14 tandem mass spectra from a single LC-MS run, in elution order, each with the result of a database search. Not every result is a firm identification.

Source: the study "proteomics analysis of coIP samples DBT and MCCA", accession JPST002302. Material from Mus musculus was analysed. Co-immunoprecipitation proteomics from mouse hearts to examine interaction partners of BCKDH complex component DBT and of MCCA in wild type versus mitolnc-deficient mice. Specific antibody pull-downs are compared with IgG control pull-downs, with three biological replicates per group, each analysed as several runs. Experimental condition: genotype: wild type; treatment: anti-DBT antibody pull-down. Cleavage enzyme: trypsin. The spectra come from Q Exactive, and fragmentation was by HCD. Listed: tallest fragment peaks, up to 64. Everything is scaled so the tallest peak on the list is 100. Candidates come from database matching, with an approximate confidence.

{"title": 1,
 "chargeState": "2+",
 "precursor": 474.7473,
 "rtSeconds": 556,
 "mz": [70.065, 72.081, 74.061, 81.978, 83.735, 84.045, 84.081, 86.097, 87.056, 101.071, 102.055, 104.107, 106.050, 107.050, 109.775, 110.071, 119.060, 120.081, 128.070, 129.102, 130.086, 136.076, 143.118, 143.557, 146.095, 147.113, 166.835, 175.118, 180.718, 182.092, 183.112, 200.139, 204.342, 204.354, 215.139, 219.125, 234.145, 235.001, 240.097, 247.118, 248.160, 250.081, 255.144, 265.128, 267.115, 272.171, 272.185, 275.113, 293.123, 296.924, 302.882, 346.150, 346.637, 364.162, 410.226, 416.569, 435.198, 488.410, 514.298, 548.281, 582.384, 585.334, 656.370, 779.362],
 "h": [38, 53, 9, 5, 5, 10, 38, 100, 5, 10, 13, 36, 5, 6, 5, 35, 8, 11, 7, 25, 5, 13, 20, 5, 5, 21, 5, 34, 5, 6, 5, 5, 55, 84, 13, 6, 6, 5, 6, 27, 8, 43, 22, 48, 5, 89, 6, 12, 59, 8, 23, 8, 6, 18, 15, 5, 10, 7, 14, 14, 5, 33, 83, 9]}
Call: no peptide assigned

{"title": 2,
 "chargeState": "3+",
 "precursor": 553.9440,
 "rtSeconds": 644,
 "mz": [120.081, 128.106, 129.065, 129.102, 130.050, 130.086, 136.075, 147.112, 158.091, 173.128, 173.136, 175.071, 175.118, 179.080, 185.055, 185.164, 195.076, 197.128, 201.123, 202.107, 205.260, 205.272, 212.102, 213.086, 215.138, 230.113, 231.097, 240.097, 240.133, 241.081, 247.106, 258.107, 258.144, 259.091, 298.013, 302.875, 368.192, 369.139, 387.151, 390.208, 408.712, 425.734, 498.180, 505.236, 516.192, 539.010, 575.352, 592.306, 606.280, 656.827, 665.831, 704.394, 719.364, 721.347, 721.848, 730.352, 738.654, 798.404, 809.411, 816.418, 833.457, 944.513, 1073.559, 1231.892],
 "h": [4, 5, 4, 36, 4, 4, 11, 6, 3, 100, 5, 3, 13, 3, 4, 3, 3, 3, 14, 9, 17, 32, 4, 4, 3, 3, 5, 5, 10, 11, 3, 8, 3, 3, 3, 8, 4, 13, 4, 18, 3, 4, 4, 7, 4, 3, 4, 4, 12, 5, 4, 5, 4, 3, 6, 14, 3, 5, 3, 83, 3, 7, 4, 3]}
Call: SIEEQQ[Deamidated]KPLTDSQR (favoured, 80%) / SIEEQ[Deamidated]QKPLTDSQR (outside chance, 15%)
Localization is not certain.
Fragment annotation (best match): 175.118 y1 | 390.208 y3 | 505.236 y4 | 606.280 y5 | 719.364 y6 | 816.418 y7 | 408.712 y7^2 | 944.513 y8 | 1073.559 y9 | 665.831 y11^2 | 730.352 y12^2 | 201.123 b2 | 158.091 y1-NH3 | 798.404 y7-H2O | 592.306 y10-H2O^2 | 656.827 y11-H2O^2 | 721.347 y12-H2O^2 | 173.128 a2 | 197.128 int(LT-H2O) | 215.138 int(LT) | 230.113 int(EQ-CO) | 231.097 int(EE-CO) | 240.097 int(EQ-H2O) | 241.081 int(EE-H2O) | 258.107 int(EQ) | 258.144 int(Q[Deamidated]K) | 259.091 int(EE) | 369.139 int(EEQ-H2O) | 387.151 int(EEQ) | 516.192 int(EEQQ[Deamidated]) | 721.848 y12-H2O^2+i

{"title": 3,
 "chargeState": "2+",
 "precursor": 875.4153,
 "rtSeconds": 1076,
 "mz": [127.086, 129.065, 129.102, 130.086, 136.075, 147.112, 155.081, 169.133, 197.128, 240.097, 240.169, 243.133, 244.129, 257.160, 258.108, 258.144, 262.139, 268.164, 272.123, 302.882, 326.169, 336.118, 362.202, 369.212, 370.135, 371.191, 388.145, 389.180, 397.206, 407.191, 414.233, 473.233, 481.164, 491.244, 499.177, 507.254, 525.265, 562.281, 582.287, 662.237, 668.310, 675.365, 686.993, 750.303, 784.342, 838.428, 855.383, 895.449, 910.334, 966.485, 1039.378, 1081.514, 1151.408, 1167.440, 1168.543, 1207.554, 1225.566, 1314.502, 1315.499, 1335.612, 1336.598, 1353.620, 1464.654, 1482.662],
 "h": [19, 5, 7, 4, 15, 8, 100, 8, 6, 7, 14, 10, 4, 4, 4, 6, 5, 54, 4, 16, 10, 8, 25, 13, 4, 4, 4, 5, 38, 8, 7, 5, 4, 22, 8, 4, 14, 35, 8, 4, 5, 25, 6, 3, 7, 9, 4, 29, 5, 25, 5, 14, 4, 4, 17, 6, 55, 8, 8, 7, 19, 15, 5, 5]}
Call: [Delta:H(2)C(2)]-AGLEQGSDAGYLAESQK (probable, 85%) / another sequence or form (outside chance, 15%)
Mods: an acetaldehyde adduct on the N-terminus; Cleavages seen: 14 of 16; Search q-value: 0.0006; Organism: Mus musculus
Fragment annotation: 147.112 y1 | 362.202 y3 | 491.244 y4 | 562.281 y5 | 675.365 y6 | 838.428 y7 | 895.449 y8 | 966.485 y9 | 1081.514 y10 | 1168.543 y11 | 1225.566 y12 | 1353.620 y13 | 1482.662 y14 | 155.081 b2 | 268.164 b3 | 397.206 b4 | 525.265 b5 | 582.287 b6 | 784.342 b8 | 855.383 b9 | 129.102 y1-H2O | 130.086 y1-NH3 | 257.160 y2-H2O | 258.144 y2-NH3 | 473.233 y4-H2O | 1207.554 y12-H2O | 1335.612 y13-H2O | 1336.598 y13-NH3 | 668.310 y13-H2O^2 | 1464.654 y14-H2O | 507.254 b5-H2O | 127.086 a2 | 240.169 a3 | 369.212 a4 | 129.065 int(AG) | 240.097 int(EQ-H2O) | 243.133 int(LE) | 258.108 int(EQ) | 371.191 int(LEQ) | 388.145 int(QGSD) | 136.075 Y immonium

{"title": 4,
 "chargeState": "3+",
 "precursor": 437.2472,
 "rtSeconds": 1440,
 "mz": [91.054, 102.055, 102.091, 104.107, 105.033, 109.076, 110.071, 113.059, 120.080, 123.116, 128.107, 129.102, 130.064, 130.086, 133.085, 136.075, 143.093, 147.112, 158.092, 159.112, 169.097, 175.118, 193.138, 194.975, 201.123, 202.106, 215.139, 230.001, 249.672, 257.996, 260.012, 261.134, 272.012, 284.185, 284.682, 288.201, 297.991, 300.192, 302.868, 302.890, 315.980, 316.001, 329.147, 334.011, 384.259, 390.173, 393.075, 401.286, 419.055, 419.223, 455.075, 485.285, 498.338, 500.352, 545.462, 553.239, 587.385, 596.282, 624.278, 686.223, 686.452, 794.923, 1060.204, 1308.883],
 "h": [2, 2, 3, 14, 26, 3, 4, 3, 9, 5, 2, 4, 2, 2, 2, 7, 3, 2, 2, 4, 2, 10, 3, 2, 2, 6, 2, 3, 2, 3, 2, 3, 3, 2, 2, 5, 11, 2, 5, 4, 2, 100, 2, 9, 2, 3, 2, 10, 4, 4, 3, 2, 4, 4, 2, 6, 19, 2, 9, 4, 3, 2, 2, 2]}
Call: [Delta:H(2)C(2)]-HPEYAVSVLLR (probable, 85%) / another sequence or form (outside chance, 15%)
Mods: an acetaldehyde adduct on the N-terminus; Cleavages seen: 9 of 10; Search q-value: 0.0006; Organism: Bos taurus
Fragment annotation: 175.118 y1 | 288.201 y2 | 401.286 y3 | 500.352 y4 | 587.385 y5 | 686.452 y6 | 261.134 b2 | 390.173 b3 | 553.239 b4 | 624.278 b5 | 158.092 y1-NH3 | 384.259 y3-NH3 | 596.282 a5 | 300.192 int(SVL) | 102.055 E immonium | 110.071 H immonium | 136.075 Y immonium

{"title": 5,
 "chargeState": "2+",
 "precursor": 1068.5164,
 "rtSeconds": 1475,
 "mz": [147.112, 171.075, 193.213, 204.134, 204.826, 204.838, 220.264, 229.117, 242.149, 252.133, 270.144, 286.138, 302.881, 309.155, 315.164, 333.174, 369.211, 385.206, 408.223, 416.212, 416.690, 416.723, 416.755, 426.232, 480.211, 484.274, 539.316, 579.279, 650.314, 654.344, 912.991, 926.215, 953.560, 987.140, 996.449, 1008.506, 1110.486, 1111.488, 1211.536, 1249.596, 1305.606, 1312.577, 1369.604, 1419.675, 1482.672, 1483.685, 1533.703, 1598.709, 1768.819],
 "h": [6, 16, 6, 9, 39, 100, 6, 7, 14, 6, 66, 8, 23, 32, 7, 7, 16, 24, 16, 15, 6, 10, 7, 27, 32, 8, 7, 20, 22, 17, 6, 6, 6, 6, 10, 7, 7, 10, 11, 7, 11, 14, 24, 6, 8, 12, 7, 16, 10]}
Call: [Acetyl]-GAVVGIDLGTTNSC[Carbamidomethyl]VAVM[Oxidation]EGK (probable, 85%) / another sequence or form (outside chance, 15%)
Mods: acetylation on the N-terminus, carbamidomethylation on C14 and oxidation on M18; Elemental formula: C88H150N24O33S2; Cleavages seen: 17 of 20; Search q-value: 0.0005; Organism: Mus musculus
Fragment annotation: 147.112 y1 | 204.134 y2 | 333.174 y3 | 480.211 y4 | 579.279 y5 | 650.314 y6 | 996.449 y9 | 1110.486 y10 | 1211.536 y11 | 1312.577 y12 | 1369.604 y13 | 1482.672 y14 | 171.075 b2 | 270.144 b3 | 369.211 b4 | 426.232 b5 | 539.316 b6 | 654.344 b7 | 315.164 y3-H2O | 416.212 y4-CH4SO | 1305.606 y13-CH4SO | 252.133 b3-H2O | 408.223 b5-H2O | 242.149 a3 | 229.117 int(ID) | 286.138 int(GID) | 385.206 int(VGID) | 1483.685 y14+i

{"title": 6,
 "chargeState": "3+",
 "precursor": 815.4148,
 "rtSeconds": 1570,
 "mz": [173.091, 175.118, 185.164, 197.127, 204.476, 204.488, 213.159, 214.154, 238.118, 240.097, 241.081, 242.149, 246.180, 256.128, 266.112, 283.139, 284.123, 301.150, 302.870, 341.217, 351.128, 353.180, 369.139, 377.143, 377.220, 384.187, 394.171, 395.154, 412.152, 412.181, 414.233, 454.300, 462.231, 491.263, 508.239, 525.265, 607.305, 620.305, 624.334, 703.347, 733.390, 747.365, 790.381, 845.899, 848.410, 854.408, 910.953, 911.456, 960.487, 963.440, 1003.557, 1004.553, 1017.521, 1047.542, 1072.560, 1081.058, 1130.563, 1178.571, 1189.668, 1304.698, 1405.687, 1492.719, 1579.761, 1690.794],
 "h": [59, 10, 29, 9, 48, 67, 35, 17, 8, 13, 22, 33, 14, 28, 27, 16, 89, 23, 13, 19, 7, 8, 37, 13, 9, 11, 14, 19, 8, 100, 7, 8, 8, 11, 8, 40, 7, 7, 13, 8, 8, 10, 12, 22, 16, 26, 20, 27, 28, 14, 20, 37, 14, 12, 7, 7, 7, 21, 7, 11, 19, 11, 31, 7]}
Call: [Delta:H(2)C(2)]-EQQIVIQSSGGLSKDDIENMVK (probable, 85%) / another sequence or form (outside chance, 15%)
Mods: an acetaldehyde adduct on the N-terminus; Cleavages seen: 16 of 21; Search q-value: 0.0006; Organism: Mus musculus
Fragment annotation: 246.180 y2 | 377.220 y3 | 491.263 y4 | 620.305 y5 | 733.390 y6 | 848.410 y7 | 963.440 y8 | 1178.571 y10 | 1405.687 y13 | 703.347 y13^2 | 1492.719 y14 | 1579.761 y15 | 790.381 y15^2 | 854.408 y16^2 | 910.953 y17^2 | 960.487 y18^2 | 1081.058 y20^2 | 284.123 b2 | 412.181 b3 | 525.265 b4 | 624.334 b5 | 1690.794 y16-NH3 | 845.899 y16-NH3^2 | 266.112 b2-H2O | 394.171 b3-H2O | 395.154 b3-NH3 | 508.239 b4-NH3 | 607.305 b5-NH3 | 256.128 a2 | 384.187 a3 | 185.164 int(IV-CO) | 213.159 int(IV) | 214.154 int(QI-CO) | 242.149 int(QI) | 341.217 int(QIV) | 454.300 int(QIVI) | 911.456 y17^2+i

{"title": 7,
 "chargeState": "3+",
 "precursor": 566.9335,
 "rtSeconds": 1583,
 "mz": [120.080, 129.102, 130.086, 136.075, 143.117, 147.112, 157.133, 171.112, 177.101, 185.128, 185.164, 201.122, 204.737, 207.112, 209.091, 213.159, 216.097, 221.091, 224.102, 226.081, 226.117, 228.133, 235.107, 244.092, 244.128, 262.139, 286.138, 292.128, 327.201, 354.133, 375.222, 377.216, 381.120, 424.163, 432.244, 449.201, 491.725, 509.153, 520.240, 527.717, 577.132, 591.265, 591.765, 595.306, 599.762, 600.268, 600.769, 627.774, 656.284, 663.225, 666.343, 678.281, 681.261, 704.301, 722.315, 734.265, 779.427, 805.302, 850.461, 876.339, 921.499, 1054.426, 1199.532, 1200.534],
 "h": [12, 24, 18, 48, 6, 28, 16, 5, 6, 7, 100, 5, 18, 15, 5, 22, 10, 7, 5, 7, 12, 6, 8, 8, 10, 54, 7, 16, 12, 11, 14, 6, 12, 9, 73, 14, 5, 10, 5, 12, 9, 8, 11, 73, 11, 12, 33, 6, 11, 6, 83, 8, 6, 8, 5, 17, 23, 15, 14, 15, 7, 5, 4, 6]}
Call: VINEPTAAALAYGLDK plus an iron(III) ion in place of three protons (+52.911 Da), site not determined (probable, 90%)
Organism: Mus musculus
Fragment annotation: 147.112 y1 | 262.139 y2 | 375.222 y3 | 432.244 y4 | 595.306 y5 | 666.343 y6 | 779.427 y7 | 850.461 y8 | 921.499 y9 | 213.159 b2 | 327.201 b3 | 509.153 b4 | 129.102 y1-H2O | 130.086 y1-NH3 | 244.128 y2-H2O | 678.281 y13-NH3^2 | 185.164 a2 | 143.117 int(GL-CO) | 157.133 int(AL-CO) | 171.112 int(GL) | 185.128 int(AL) | 207.112 int(AY-CO) | 221.091 int(YG) | 228.133 int(IN) | 235.107 int(AY) | 286.138 int(GLD) | 292.128 int(AYG) | 449.201 int(YGLD) | 136.075 Y immonium

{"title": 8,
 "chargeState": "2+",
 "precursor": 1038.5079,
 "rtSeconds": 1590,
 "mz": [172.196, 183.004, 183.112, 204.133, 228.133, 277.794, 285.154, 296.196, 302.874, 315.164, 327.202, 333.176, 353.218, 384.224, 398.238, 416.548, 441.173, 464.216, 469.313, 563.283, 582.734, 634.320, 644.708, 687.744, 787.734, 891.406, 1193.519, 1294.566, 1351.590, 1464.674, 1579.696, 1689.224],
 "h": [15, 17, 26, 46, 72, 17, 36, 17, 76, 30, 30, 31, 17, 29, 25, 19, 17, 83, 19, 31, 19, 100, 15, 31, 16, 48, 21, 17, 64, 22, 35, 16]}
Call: GAVVGIDLGTTNSC[Carbamidomethyl]VAVM[Oxidation]E[Dehydrated]GK (uncertain, 45%) / GAVVGIDLGTTNS[Dehydrated]C[Carbamidomethyl]VAVM[Oxidation]EGK (outside chance, 15%) / GAVVGIDLGTT[Dehydrated]NSC[Carbamidomethyl]VAVM[Oxidation]EGK (outside chance, 15%) / another sequence or form (outside chance, 25%)
Localization is not certain.
Fragment annotation (best match): 204.133 y2 | 315.164 y3 | 891.406 y8 | 1193.519 y11 | 1294.566 y12 | 1351.590 y13 | 1464.674 y14 | 1579.696 y15 | 228.133 b3 | 327.202 b4 | 384.224 b5

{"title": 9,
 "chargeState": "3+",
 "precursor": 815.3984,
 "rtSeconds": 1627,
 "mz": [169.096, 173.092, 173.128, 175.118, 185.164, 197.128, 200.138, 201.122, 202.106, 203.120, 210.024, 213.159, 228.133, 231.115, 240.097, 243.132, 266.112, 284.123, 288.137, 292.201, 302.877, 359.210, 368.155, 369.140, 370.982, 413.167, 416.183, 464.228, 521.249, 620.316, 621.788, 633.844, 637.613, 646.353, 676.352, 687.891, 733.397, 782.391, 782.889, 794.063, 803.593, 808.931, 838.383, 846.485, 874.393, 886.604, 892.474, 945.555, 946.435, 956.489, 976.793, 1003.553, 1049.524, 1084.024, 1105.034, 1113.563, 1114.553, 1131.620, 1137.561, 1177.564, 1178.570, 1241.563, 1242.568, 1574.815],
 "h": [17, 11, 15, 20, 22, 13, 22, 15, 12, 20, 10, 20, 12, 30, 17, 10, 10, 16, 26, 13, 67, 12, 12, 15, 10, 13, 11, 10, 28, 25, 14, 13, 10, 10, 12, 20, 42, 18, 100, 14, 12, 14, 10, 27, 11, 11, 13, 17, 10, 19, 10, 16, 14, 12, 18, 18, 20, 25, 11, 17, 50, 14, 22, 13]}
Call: AM[Oxidation]QDAEVSKSDIGEVILVGGMTR and a sodium ion in place of a proton (+21.982 Da), position not fixed by the fragments (probable, 90%)
Organism: Mus musculus
Fragment annotation: 175.118 y1 | 464.228 y4 | 521.249 y5 | 620.316 y6 | 733.397 y7 | 846.485 y8 | 945.555 y9 | 1131.620 y11 | 956.489 y18^2 | 1049.524 y20^2 | 1113.563 y21^2 | 1105.034 y21-NH3^2 | 1178.570 y22-NH3^2 | 794.063 precursor-CH4SO^3

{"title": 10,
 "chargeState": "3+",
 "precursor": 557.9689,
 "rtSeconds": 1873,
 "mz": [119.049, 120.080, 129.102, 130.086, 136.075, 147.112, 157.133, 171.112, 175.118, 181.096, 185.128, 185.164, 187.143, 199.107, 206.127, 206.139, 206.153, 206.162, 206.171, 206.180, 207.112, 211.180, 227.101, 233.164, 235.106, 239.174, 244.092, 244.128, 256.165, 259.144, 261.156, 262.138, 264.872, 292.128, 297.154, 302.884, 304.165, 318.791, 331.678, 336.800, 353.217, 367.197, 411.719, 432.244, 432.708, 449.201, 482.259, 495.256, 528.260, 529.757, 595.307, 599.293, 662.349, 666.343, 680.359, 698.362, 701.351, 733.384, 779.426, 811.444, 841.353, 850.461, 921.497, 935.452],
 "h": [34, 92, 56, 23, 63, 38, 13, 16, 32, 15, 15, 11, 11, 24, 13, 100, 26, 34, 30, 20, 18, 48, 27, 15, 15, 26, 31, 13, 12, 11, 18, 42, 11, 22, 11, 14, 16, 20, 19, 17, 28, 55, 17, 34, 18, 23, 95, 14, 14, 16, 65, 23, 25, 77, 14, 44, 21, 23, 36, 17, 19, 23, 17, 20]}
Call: [Delta:H(2)C(2)]-VINEPTAAALAYGLDK (probable, 90%)
Mods: an acetaldehyde adduct on the N-terminus; Cleavages seen: 12 of 15; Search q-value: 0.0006; Organism: Mus musculus
Fragment annotation: 147.112 y1 | 262.138 y2 | 432.244 y4 | 595.307 y5 | 666.343 y6 | 779.426 y7 | 850.461 y8 | 921.497 y9 | 239.174 b2 | 353.217 b3 | 482.259 b4 | 680.359 b6 | 129.102 y1-H2O | 130.086 y1-NH3 | 244.128 y2-H2O | 662.349 b6-H2O | 733.384 b7-H2O | 211.180 a2 | 256.165 int(AAL) | 292.128 int(AYG) | 449.201 int(YGLD) | 136.075 Y immonium

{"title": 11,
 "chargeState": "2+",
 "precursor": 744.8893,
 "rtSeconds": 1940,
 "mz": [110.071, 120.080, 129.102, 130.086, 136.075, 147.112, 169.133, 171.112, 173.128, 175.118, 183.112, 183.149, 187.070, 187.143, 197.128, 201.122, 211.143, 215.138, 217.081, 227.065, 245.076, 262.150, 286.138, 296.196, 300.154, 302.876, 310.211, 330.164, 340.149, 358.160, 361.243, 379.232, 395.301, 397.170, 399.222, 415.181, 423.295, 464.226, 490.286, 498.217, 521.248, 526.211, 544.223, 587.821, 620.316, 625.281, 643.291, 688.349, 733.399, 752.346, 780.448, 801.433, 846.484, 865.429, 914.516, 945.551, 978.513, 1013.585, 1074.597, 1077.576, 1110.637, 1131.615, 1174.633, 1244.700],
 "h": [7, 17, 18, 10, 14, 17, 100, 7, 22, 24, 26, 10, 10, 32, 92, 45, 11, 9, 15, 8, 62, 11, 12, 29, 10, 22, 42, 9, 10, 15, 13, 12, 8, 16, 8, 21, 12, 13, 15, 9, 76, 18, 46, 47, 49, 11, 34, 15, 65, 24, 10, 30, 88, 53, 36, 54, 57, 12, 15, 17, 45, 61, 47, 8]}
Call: [Acetyl]-SDIGEVILVGGMTR (favoured, 65%) / another sequence or form (outside chance, 35%)
Fragment annotation: 175.118 y1 | 464.226 y4 | 521.248 y5 | 620.316 y6 | 733.399 y7 | 846.484 y8 | 945.551 y9 | 1074.597 y10 | 1131.615 y11 | 1244.700 y12 | 245.076 b2 | 358.160 b3 | 415.181 b4 | 544.223 b5 | 643.291 b6 | 227.065 b2-H2O | 340.149 b3-H2O | 397.170 b4-H2O | 526.211 b5-H2O | 625.281 b6-H2O | 217.081 a2 | 330.164 a3 | 171.112 int(IG) | 187.070 int(GE) | 286.138 int(DIG) | 300.154 int(IGE) | 399.222 int(IGEV)

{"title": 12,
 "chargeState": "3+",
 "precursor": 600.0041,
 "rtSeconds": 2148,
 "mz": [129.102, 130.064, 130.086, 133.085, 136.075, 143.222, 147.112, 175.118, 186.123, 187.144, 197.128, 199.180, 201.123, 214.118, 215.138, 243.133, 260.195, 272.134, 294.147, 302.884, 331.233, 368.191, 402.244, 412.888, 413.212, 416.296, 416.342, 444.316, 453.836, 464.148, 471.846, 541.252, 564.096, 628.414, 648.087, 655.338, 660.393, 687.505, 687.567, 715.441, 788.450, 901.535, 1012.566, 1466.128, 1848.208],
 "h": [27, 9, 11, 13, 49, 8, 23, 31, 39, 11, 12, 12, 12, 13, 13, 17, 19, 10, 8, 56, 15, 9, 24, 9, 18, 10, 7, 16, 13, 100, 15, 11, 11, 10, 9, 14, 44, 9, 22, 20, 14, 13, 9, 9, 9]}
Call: NVQALEIELQSQ[Deamidated]LALK (probable, 95%)
Mods: deamidation on Q12; Elemental formula: C79H136N20O27; Cleavages seen: 10 of 15; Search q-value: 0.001; Organism: Homo sapiens
Fragment annotation: 147.112 y1 | 260.195 y2 | 331.233 y3 | 444.316 y4 | 660.393 y6 | 788.450 y7 | 901.535 y8 | 214.118 b2 | 413.212 b4 | 655.338 b6 | 129.102 y1-H2O | 130.086 y1-NH3 | 1012.566 y9-H2O | 186.123 a2

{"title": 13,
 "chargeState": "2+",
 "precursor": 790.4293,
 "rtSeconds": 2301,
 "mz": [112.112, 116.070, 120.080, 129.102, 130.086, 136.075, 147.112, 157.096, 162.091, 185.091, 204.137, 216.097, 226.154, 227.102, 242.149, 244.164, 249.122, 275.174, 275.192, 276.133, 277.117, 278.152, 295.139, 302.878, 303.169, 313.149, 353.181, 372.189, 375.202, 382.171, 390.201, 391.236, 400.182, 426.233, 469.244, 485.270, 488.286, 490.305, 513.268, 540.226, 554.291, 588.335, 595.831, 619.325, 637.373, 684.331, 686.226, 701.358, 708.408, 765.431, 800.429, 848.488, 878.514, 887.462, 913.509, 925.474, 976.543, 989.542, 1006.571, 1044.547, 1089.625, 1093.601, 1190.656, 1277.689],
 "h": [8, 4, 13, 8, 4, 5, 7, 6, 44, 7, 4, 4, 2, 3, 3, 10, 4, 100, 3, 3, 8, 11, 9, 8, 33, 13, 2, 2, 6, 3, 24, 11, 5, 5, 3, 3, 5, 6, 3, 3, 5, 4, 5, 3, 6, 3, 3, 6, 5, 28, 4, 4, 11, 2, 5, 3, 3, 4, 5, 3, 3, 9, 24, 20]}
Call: [Delta:H(2)C(2)]-LYSPSQIGAFVLMK (probable, 85%) / another sequence or form (outside chance, 15%)
Mods: an acetaldehyde adduct on the N-terminus; Cleavages seen: 12 of 13; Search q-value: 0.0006; Organism: Mus musculus
Fragment annotation: 147.112 y1 | 278.152 y2 | 391.236 y3 | 490.305 y4 | 637.373 y5 | 708.408 y6 | 765.431 y7 | 878.514 y8 | 1006.571 y9 | 1093.601 y10 | 1190.656 y11 | 595.831 y11^2 | 1277.689 y12 | 303.169 b2 | 390.201 b3 | 129.102 y1-H2O | 130.086 y1-NH3 | 989.542 y9-NH3 | 372.189 b3-H2O | 469.244 b4-H2O | 684.331 b6-H2O | 925.474 b9-H2O | 112.112 a1 | 275.174 a2 | 157.096 int(SP-CO) | 185.091 int(SP) | 216.097 int(SQ) | 242.149 int(QI) | 276.133 int(GAF) | 295.139 int(PSQ-H2O) | 313.149 int(PSQ) | 375.202 int(GAFV) | 400.182 int(SPSQ) | 426.233 int(PSQI) | 554.291 int(PSQIGA) | 120.080 F immonium | 136.075 Y immonium

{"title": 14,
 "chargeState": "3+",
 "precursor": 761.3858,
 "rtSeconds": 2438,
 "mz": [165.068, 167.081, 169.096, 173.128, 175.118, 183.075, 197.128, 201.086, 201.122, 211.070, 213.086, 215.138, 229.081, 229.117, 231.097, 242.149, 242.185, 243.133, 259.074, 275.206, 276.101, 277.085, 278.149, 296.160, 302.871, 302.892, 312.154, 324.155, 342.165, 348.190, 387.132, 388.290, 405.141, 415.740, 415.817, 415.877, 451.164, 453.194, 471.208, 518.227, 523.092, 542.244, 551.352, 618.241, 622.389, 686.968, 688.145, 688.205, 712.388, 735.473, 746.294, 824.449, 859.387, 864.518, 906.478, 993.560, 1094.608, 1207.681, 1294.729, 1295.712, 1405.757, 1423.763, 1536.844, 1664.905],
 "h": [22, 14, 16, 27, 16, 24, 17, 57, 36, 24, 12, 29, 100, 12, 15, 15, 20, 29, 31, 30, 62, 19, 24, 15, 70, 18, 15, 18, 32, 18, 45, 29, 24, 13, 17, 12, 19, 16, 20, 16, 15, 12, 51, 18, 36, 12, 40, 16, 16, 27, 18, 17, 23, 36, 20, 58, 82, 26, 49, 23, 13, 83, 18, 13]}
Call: [Acetyl]-ADLEM[Oxidation]QIESLTEELAYLKK (favoured, 70%) / another sequence or form (outside chance, 30%)
Fragment annotation: 275.206 y2 | 388.290 y3 | 551.352 y4 | 622.389 y5 | 735.473 y6 | 864.518 y7 | 993.560 y8 | 1094.608 y9 | 1207.681 y10 | 1294.729 y11 | 1423.763 y12 | 712.388 y12^2 | 1536.844 y13 | 1664.905 y14 | 906.478 y15^2 | 229.081 b2 | 342.165 b3 | 471.208 b4 | 618.241 b5 | 746.294 b6 | 859.387 b7 | 1405.757 y12-H2O | 824.449 y14-NH3^2 | 211.070 b2-H2O | 324.155 b3-H2O | 453.194 b4-H2O | 201.086 a2 | 173.128 int(SL-CO) | 197.128 int(LT-H2O) | 201.122 int(SL) | 213.086 int(TE-H2O) | 215.138 int(LT) | 229.117 int(DL) | 231.097 int(TE) | 242.149 int(QI) | 242.185 int(LK) | 243.133 int(LE) | 259.074 int(EM[Oxidation]-H2O) | 276.101 int(M[Oxidation]Q) | 277.085 int(EM[Oxidation]) | 348.190 int(LAY) | 387.132 int(EM[Oxidation]Q-H2O) | 405.141 int(EM[Oxidation]Q) | 518.227 int(LEM[Oxidation]Q)